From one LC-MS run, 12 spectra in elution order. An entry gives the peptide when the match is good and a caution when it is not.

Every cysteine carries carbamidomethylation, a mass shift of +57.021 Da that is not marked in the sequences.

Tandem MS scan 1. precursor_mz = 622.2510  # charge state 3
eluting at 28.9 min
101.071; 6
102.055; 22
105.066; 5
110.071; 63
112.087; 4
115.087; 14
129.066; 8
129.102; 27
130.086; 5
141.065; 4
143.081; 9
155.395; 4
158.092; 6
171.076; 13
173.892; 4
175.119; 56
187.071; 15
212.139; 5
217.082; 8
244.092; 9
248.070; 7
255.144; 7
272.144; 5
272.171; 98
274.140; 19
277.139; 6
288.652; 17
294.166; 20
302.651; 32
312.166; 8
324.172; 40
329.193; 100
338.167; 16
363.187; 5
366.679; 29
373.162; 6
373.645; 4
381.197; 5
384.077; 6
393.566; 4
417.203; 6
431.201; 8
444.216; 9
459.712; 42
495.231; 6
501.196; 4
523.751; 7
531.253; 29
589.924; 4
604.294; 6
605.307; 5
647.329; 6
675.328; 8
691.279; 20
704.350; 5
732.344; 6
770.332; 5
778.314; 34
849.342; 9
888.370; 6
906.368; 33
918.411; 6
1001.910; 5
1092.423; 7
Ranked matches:
#1 HRSPS[Phospho]GAGEGASCSDGPR 0.60
#2 HRS[Phospho]PSGAGEGASCSDGPR 0.40
Same sequence; the site is what is uncertain.
Labelled peaks (best match): y1+ (175.12); y2+ (272.17); y3+ (329.19); y4+ (444.22); y5+ (531.25); y6+ (691.28); y7+ (778.31); y8+ (849.34); y9+ (906.37); y11+ (1092.42); b2+ (294.17); b3+ (381.20); y1-NH3+ (158.09); y2-NH3+ (255.14); y3-NH3+ (312.17); y9-H2O+ (888.37); b2-NH3+ (277.14); b3-H2O+ (363.19); b5-H3PO4++ (274.14); b6-H3PO4+ (604.29); b6-H3PO4++ (302.65); b7-H3PO4+ (675.33); b7-H3PO4++ (338.17); b8-H3PO4+ (732.34); b8-H3PO4++ (366.68); b9-H3PO4++ (431.20); b10-H3PO4+ (918.41); b10-H3PO4++ (459.71); b11-H3PO4++ (495.23); int GA-CO (101.07); int GA (129.07); int GE (187.07); int GEG (244.09); int SC (248.07); immonium E (102.06); immonium H (110.07); immonium R-NH3 (112.09)

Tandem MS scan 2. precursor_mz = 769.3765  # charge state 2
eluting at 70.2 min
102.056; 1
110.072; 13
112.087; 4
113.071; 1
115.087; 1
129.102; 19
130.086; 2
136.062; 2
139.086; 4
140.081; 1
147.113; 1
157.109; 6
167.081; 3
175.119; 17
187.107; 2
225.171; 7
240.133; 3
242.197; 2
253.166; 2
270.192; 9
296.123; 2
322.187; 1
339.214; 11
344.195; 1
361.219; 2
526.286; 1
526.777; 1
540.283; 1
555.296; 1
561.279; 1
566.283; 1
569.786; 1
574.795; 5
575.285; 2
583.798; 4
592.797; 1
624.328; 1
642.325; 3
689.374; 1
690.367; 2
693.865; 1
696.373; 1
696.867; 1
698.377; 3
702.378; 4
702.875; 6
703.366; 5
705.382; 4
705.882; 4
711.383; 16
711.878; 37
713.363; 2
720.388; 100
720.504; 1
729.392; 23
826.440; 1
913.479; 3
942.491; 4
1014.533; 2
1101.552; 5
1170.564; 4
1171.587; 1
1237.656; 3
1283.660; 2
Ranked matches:
#1 RLS[Phospho]STSLASGHSVR 0.98
Chemical formula: C59H105N22O24P
Intensity explained: 53%
Labelled peaks: y1+ (175.12); y3+ (361.22); y5+ (555.30); y6+ (642.33); y7+ (713.36); y8+ (826.44); y9+ (913.48); y10+ (1014.53); y11+ (1101.55); b2+ (270.19); y1-H2O+ (157.11); y3-NH3+ (344.20); y6-H2O+ (624.33); y12-H3PO4+ (1170.56); y13-H3PO4+ (1283.66); b2-NH3+ (253.17); b3-H3PO4+ (339.21); b10-H3PO4+ (942.49); b11-H3PO4++ (540.28); b12-H3PO4++ (583.80); a2+ (242.20); precursor-H3PO4++ (720.39); int SV (187.11); immonium H (110.07); immonium R-NH3 (112.09)

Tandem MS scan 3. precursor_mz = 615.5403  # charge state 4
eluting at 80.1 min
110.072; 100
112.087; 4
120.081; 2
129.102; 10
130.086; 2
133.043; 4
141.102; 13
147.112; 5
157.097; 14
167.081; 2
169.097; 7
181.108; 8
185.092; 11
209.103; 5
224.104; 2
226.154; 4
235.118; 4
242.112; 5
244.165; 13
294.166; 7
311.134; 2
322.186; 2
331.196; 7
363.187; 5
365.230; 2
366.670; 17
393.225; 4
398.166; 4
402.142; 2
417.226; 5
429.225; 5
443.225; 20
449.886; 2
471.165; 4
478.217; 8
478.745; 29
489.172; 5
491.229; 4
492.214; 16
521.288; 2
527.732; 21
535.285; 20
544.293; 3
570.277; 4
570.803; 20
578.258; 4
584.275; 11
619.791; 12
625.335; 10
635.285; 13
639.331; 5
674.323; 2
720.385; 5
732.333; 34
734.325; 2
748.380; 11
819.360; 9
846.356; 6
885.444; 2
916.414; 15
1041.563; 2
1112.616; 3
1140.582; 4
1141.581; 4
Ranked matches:
#1 RHS[Phospho]ASNLHALAHPAPSPGSCSPK 0.70
#2 RHSAS[Phospho]NLHALAHPAPSPGSCSPK 0.25
Same sequence; the site is what is uncertain.
Labelled peaks (best match): y1+ (147.11); y2+ (244.17); y3+ (331.20); y4+ (491.23); y5+ (578.26); y6+ (635.29); y7+ (732.33); y7++ (366.67); y8+ (819.36); y9+ (916.41); b2+ (294.17); b7+ (846.36); b8++ (492.21); b9++ (527.73); b10++ (584.28); b11++ (619.79); y1-H2O+ (129.10); y1-NH3+ (130.09); y2-H2O+ (226.15); y3-H2O++ (157.10); b3-H3PO4+ (363.19); b7-H3PO4+ (748.38); b8-H3PO4+ (885.44); b8-H3PO4++ (443.23); b9-H3PO4++ (478.75); b10-H3PO4++ (535.29); b11-H3PO4++ (570.80); b12-H3PO4++ (639.33); int PA-CO (141.10); int PS-H2O (167.08); int PA (169.10); int HA-CO (181.11); int PS (185.09); int HA (209.10); int SPG-H2O (224.10); int HP (235.12); int SPG (242.11); int LHA (322.19); int HALA (393.23); int PGSC (402.14); int PGSCS (489.17); immonium H (110.07); immonium R-NH3 (112.09); immonium C(cam) (133.04)

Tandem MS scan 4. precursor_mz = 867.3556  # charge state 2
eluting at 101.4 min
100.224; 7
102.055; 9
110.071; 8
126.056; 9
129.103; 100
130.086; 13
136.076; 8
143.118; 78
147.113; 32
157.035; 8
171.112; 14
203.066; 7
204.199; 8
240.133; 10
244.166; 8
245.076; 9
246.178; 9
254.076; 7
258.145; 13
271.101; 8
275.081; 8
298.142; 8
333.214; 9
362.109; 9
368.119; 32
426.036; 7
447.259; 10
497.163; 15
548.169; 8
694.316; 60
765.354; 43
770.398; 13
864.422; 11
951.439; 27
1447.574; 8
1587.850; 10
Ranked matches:
#1 GISS[Phospho]DNESVASCNSVK 0.75
#2 GIS[Phospho]SDNESVASCNSVK 0.15
#3 GISSDNES[Phospho]VASCNSVK 0.10
Same sequence; the site is what is uncertain.
Labelled peaks (best match): y1+ (147.11); y2+ (246.18); y3+ (333.21); y4+ (447.26); y6+ (694.32); y7+ (765.35); y8+ (864.42); y9+ (951.44); b2+ (171.11); b3+ (258.15); y1-H2O+ (129.10); y1-NH3+ (130.09); b3-H2O+ (240.13); a2+ (143.12); int CN (275.08); int SCN (362.11); int ISS[Phospho] (368.12); immonium E (102.06)

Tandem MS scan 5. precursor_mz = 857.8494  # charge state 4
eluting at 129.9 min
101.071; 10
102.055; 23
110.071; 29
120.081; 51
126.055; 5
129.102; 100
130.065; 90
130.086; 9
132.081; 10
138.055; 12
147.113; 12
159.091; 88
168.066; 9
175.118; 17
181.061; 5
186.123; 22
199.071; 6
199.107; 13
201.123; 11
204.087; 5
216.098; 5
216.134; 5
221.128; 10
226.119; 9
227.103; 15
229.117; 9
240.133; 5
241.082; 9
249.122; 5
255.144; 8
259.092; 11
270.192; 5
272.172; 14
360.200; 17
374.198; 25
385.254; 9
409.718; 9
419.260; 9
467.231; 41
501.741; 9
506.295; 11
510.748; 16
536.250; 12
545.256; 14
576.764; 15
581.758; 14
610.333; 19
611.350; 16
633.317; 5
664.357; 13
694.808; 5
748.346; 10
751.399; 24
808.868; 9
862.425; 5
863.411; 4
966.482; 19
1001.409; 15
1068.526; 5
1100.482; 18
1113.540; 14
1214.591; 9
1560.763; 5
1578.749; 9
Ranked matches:
#1 S[Phospho]SGKGNSSDHEGCWNEESWTFSQSGTSGSKK 0.25
#2 SSGKGNS[Phospho]SDHEGCWNEESWTFSQSGTSGSKK 0.20
#3 SS[Phospho]GKGNSSDHEGCWNEESWTFSQSGTSGSKK 0.20
#4 SSGKGNSS[Phospho]DHEGCWNEESWTFSQSGTSGSKK 0.15
Same sequence; the site is what is uncertain.
Labelled peaks (best match): y1+ (147.11); y4+ (419.26); y5+ (506.30); y7+ (664.36); y8+ (751.40); y10+ (966.48); y11+ (1113.54); y12+ (1214.59); y15++ (808.87); y1-H2O+ (129.10); y1-NH3+ (130.09); y9-NH3+ (862.43); immonium Q (101.07); immonium E (102.06); immonium H (110.07); immonium F (120.08); immonium W (159.09)

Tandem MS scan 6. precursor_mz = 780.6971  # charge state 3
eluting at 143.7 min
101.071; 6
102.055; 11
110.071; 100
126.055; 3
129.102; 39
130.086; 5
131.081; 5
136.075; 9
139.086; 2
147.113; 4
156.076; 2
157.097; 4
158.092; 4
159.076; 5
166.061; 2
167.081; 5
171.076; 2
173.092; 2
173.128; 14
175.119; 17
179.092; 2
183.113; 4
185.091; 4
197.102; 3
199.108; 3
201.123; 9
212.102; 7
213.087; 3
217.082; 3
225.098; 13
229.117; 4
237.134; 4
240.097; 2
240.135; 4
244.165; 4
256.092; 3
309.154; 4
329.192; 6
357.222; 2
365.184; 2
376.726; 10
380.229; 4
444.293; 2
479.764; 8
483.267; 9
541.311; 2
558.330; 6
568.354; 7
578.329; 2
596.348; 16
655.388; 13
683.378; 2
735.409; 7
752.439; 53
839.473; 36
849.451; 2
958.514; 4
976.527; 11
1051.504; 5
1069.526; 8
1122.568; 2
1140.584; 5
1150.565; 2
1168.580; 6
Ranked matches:
#1 LSRGS[Phospho]ISSTS[Phospho]EVHSPPNVGLR 0.35
#2 LSRGS[Phospho]ISS[Phospho]TSEVHSPPNVGLR 0.30
#3 LSRGS[Phospho]ISST[Phospho]SEVHSPPNVGLR 0.15
Same sequence; the site is what is uncertain.
Labelled peaks (best match): y1+ (175.12); y4+ (444.29); y5+ (558.33); y6+ (655.39); y7+ (752.44); y7++ (376.73); y8+ (839.47); y9+ (976.53); b2+ (201.12); b3+ (357.22); y1-NH3+ (158.09); y5-NH3+ (541.31); y7-NH3+ (735.41); y9-H2O+ (958.51); y9-H2O++ (479.76); b2-H2O+ (183.11); b5-H3PO4+ (483.27); b6-H3PO4+ (596.35); b7-H3PO4+ (683.38); a2+ (173.13); int VG-CO (129.10); int VG (157.10); int SP-H2O (167.08); int SP (185.09); int HS-CO (197.10); int PN (212.10); int HS (225.10); int EV (229.12); int VH (237.13); int PPN (309.15); int PPNVGL (578.33); immonium E (102.06); immonium H (110.07)

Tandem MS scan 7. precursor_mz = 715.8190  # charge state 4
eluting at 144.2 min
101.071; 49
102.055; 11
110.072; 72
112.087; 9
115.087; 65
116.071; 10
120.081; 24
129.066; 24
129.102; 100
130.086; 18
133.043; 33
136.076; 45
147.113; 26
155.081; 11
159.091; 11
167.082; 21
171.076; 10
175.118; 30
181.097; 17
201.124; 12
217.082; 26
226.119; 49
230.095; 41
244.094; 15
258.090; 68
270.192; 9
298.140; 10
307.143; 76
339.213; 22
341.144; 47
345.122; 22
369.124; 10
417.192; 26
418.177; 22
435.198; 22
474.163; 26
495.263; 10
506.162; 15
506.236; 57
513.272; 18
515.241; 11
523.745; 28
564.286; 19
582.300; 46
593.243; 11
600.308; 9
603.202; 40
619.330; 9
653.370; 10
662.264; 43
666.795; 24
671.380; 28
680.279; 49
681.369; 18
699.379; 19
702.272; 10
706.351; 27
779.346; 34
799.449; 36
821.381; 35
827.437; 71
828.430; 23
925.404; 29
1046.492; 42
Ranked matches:
#1 RIS[Phospho]SSSVQPCSEEVSTPQDSLAQCK 0.70
#2 RISS[Phospho]SSVQPCSEEVSTPQDSLAQCK 0.20
#3 RISSS[Phospho]SVQPCSEEVSTPQDSLAQCK 0.05
Same sequence; the site is what is uncertain.
Labelled peaks (best match): y1+ (147.11); y2+ (307.14); y3+ (435.20); y4+ (506.24); y5+ (619.33); y6+ (706.35); y7+ (821.38); y9+ (1046.49); y9++ (523.75); b2+ (270.19); b8+ (925.40); y1-H2O+ (129.10); y1-NH3+ (130.09); y3-H2O+ (417.19); y3-NH3+ (418.18); y9-NH3++ (515.24); b3-H3PO4+ (339.21); b5-H3PO4+ (513.27); b5-H2O+ (593.24); b6-H3PO4+ (600.31); b6-H2O+ (680.28); b7-H3PO4+ (699.38); b7-H2O+ (779.35); b8-H3PO4+ (827.44); int PQD (341.14); int PCS (345.12); int PCSE (474.16); int PCSEEV (702.27); immonium Q (101.07); immonium E (102.06); immonium R-NH3 (112.09); immonium C(cam) (133.04)

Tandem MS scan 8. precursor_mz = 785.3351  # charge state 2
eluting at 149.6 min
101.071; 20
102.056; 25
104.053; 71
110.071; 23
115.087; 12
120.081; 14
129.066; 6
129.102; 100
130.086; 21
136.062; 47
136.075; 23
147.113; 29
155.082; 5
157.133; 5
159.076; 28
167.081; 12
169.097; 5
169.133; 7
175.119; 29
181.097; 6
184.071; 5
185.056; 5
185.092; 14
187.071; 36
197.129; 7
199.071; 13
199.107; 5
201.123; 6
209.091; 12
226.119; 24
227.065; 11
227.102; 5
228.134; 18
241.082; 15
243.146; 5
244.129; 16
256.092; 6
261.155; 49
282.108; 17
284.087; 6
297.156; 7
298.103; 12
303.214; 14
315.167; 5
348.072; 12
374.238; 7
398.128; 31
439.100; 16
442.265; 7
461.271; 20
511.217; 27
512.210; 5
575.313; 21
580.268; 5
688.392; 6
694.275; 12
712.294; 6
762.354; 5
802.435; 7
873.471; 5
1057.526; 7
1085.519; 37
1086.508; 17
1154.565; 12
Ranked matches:
#1 DAMPS[Phospho]DANLNSINK 0.99
Chemical formula: C60H101N18O27PS
Intensity explained: 42%
Labelled peaks: y1+ (147.11); y2+ (261.16); y3+ (374.24); y4+ (461.27); y5+ (575.31); y6+ (688.39); y7+ (802.44); y8+ (873.47); b2+ (187.07); y1-H2O+ (129.10); y1-NH3+ (130.09); y2-H2O+ (243.15); y2-NH3+ (244.13); y10-H3PO4+ (1057.53); y11-H3PO4+ (1154.57); a2+ (159.08); int LNS-H2O (297.16); int LNS (315.17); immonium M (104.05)

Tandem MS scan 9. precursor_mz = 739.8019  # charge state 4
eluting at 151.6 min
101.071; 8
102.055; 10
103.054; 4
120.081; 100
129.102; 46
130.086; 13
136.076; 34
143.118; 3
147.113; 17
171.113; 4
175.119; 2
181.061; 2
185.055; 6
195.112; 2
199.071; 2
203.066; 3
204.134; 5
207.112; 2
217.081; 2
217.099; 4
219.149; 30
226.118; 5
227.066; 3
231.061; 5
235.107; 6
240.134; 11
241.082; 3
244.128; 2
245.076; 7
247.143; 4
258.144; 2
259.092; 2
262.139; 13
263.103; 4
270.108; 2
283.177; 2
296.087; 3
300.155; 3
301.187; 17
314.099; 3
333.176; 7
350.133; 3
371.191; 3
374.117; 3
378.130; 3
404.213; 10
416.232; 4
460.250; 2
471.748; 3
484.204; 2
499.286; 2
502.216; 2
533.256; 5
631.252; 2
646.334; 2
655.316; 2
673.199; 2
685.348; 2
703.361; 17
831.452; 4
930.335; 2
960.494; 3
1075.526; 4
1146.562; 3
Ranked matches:
#1 VFDDES[Phospho]DEKEDEEYADEKGLEAADK 0.98
Chemical formula: C120H179N28O57P
Intensity explained: 84%
Labelled peaks: y1+ (147.11); y2+ (262.14); y3+ (333.18); y4+ (404.21); y5+ (533.26); y6+ (646.33); y7+ (703.36); y8+ (831.45); y8++ (416.23); y9+ (960.49); y10+ (1075.53); y11+ (1146.56); y12++ (655.32); b2+ (247.14); y1-H2O+ (129.10); y1-NH3+ (130.09); y2-H2O+ (244.13); y7-H2O+ (685.35); y9-H2O++ (471.75); a2+ (219.15); int GL-CO (143.12); int GL (171.11); int DD-CO (203.07); int YA-CO (207.11); int DE-CO (217.08); int DE-H2O (227.07); int DD (231.06); int YA (235.11); int EK-H2O (240.13); int EE-H2O (241.08); int DE (245.08); int EK (258.14); int EE (259.09); int FD (263.10); int GLE (300.16); int YAD (350.13); int GLEA (371.19); int EDE (374.12); int FDD (378.13); int DEKE (502.22); immonium E (102.06); immonium F (120.08); immonium Y (136.08)

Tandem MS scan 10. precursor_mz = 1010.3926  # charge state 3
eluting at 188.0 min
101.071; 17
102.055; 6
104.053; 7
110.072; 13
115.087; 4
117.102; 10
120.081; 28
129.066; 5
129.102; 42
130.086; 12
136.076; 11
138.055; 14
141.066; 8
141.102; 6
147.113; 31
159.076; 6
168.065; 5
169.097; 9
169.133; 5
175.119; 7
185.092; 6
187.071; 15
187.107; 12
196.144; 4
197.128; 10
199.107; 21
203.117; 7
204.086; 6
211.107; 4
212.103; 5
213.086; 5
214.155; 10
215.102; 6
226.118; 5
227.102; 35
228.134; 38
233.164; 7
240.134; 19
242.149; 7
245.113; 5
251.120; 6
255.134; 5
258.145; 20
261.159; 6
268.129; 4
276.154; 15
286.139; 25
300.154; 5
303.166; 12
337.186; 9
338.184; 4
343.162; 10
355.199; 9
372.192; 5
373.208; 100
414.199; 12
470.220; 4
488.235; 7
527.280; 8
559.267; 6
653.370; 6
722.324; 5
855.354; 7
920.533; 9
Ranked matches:
#1 ADVQLFMDDDSYS[Phospho]HHS[Phospho]GLEYADPEK 0.30
#2 ADVQLFMDDDS[Phospho]YSHHS[Phospho]GLEYADPEK 0.15
#3 ADVQLFMDDDSY[Phospho]SHHS[Phospho]GLEYADPEK 0.10
#4 ADVQLFMDDDS[Phospho]YS[Phospho]HHSGLEYADPEK 0.10
Same sequence; the site is what is uncertain.
Labelled peaks (best match): y1+ (147.11); y2+ (276.15); y3+ (373.21); y3++ (187.11); y4+ (488.24); y5+ (559.27); b2+ (187.07); b3+ (286.14); b4+ (414.20); b5+ (527.28); y1-H2O+ (129.10); y1-NH3+ (130.09); y3-H2O+ (355.20); y4-H2O+ (470.22); b3-H2O+ (268.13); a2+ (159.08); a3+ (258.15); int DP-CO (185.09); int PE-CO (199.11); int DP (213.09); int QL-CO (214.16); int DV (215.10); int PE (227.10); int VQ (228.13); int LF-CO (233.16); int QL (242.15); int LF (261.16); int GLE (300.15); int DVQ (343.16); immonium Q (101.07); immonium E (102.06); immonium M (104.05); immonium H (110.07); immonium F (120.08); immonium Y (136.08)

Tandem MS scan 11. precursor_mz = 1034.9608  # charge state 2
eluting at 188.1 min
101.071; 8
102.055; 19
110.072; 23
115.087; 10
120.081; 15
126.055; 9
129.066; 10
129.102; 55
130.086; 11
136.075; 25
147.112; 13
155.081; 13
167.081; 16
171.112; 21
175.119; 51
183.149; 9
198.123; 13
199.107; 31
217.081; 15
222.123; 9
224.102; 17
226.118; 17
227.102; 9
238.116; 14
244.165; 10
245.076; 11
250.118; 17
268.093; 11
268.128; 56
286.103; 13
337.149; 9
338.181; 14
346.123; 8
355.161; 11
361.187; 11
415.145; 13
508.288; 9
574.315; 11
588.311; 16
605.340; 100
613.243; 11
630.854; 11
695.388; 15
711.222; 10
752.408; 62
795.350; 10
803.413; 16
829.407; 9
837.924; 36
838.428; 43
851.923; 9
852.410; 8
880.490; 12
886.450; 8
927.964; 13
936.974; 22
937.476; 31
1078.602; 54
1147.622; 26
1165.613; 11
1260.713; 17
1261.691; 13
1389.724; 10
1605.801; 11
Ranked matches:
#1 TPS[Phospho]SEEIS[Phospho]PTKFPGLYR 0.98
Chemical formula: C86H135N21O34P2
Intensity explained: 52%
Labelled peaks: y1+ (175.12); y2+ (338.18); y4+ (508.29); y5+ (605.34); y6+ (752.41); y9+ (1078.60); y14++ (852.41); b2+ (199.11); b6+ (711.22); y5-NH3+ (588.31); y10-H3PO4+ (1147.62); y10-H3PO4++ (574.32); y11-H3PO4+ (1260.71); y11-H3PO4++ (630.85); y14-H3PO4++ (803.41); b3-H3PO4+ (268.13); b4-H3PO4+ (355.16); b6-H3PO4+ (613.24); a2+ (171.11); int PG (155.08); int SE (217.08); int SEE (346.12); immonium E (102.06); immonium F (120.08); immonium Y (136.08)

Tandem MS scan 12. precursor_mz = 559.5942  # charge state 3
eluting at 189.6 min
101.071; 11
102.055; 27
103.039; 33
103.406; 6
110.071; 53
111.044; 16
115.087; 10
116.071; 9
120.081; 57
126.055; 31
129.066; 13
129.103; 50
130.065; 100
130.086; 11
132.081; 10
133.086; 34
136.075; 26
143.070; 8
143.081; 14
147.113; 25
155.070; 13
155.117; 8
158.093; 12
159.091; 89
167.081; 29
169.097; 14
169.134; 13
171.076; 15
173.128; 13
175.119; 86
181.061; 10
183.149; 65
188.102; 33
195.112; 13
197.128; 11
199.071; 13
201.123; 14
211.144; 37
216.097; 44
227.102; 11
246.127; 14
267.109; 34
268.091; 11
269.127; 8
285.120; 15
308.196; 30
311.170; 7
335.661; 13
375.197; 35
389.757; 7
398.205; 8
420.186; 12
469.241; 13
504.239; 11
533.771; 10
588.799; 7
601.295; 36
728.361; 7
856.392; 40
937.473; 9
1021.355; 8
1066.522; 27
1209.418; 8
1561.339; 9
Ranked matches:
#1 NTSLPPLWS[Phospho]PEAER 0.99
Chemical formula: C71H110N19O26P
Intensity explained: 36%
Labelled peaks: y1+ (175.12); y3+ (375.20); y3++ (188.10); y4+ (504.24); y5+ (601.30); b2+ (216.10); y1-NH3+ (158.09); y6-H3PO4++ (335.66); y7-H3PO4+ (856.39); y9-H3PO4+ (1066.52); y9-H3PO4++ (533.77); b2-NH3+ (199.07); b3-H2O+ (285.12); b4-H2O+ (398.21); int LPP (308.20); immonium E (102.06); immonium W (159.09)

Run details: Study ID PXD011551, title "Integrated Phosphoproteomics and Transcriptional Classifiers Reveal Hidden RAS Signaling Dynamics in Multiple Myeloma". The sample is from Homo sapiens. The protein sample was treated with trypsin for digestion. Acquisition details: instrument Q Exactive Plus, fragmentation HCD.